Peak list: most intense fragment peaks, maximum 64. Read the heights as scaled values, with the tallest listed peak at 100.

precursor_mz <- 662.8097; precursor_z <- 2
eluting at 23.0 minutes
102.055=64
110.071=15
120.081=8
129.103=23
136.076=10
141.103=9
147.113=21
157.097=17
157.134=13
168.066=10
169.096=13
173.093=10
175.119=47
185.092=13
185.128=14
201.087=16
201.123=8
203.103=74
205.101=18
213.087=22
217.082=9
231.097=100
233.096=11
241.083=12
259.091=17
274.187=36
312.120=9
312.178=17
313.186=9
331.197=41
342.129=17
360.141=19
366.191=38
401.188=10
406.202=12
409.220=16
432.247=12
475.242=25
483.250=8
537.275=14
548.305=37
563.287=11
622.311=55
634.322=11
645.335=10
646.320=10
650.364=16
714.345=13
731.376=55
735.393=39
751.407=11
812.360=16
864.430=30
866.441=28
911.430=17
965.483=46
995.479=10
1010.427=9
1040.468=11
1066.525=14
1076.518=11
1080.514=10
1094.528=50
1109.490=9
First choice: TEETEIFYHR
Estimated confidence: firm
Mods: none
Elemental formula: C59H85N15O20
Protein: Sideroflexin-4 (SFXN4, Q6P4A7)
Position in protein: 326-335
Protein's organism: Homo sapiens
Order not shown by the fragments: T1-E2
Peak identities: 231.097 -> b2+; 203.103 -> a2+; 102.055 -> immonium E; 622.311 -> y4+; 1094.528 -> y8+; 175.119 -> y1+; 965.483 -> y7+; 735.393 -> y5+; 864.430 -> y6+; 475.242 -> y3+; 213.087 -> b2-H2O+; 360.141 -> b3+; 342.129 -> b3-H2O+; 259.091 -> int(EE); 312.178 -> y2+; 110.071 -> immonium H; 241.083 -> int(EE-H2O); 1076.518 -> y8-H2O+; 136.076 -> immonium Y; 483.250 -> y7++; 120.081 -> immonium F

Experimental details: The sample was obtained from Homo sapiens. Conditions of this sample: run type: fraction series; strain: Hep3B; material: cells; health: hepatocellular carcinoma; method: Q Exactive, data-dependent LC-MS/MS; fraction: fraction 19. Precursors were fragmented using HCD.